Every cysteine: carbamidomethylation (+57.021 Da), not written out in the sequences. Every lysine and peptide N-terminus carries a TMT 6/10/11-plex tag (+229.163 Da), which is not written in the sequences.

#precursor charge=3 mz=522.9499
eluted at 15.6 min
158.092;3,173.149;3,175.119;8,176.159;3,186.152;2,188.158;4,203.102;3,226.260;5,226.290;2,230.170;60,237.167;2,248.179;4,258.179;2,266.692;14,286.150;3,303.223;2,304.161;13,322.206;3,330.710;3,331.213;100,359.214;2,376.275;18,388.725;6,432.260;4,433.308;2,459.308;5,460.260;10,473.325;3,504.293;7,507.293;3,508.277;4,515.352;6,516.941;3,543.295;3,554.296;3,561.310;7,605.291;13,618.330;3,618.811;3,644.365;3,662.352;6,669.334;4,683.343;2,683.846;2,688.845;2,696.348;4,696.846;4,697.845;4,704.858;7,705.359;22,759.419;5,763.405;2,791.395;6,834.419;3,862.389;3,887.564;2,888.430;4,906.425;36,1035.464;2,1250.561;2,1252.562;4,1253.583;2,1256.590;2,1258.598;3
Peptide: TETTEDERK, probability 99%
Molecular formula: C59[13C]8H113N15[15N]2O25
Intensity explained: 65%
Backbone bonds with an ion: 8 of 8
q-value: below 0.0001
From protein: 1-phosphatidylinositol 3-phosphate 5-kinase (PIKFYVE, Q9Y2I7)
Position in protein: 339-347
Measured neutral mass: 1565.828 Da
Order not fixed by the main ion series: none
Marked peaks: 331.213 -> b1, 230.170 -> whole tag, 906.425 -> b6, 376.275 -> y1, 266.692 -> y2 2+, 460.260 -> b2, 561.310 -> b3, 791.395 -> b5, 662.352 -> b4, 388.725 -> y4 2+, 515.352 -> y2-NH3, 759.419 -> y4-NH3, 432.260 -> a2, 888.430 -> b6-H2O, 322.206 -> y3-H2O 2+, 618.811 -> y8 2+, 516.941 -> precursor-H2O 3+, 286.150 -> internal-ER, 543.295 -> b3-H2O, 554.296 -> y7 2+, 203.102 -> internal-TT, 1035.464 -> b7, 303.223 -> a1, 763.405 -> a5, 258.179 -> y2-NH3 2+

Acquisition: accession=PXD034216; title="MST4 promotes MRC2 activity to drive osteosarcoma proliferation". The sample analysed here came from Homo sapiens. Sample conditions: strain: SaOS-2; material: osteosarcoma cells; tmt mix: MST4 overexpression and empty vector control, three replicates each. The peptides result from digestion with trypsin. For these measurements the instrument was Orbitrap Fusion and fragmentation was done by HCD.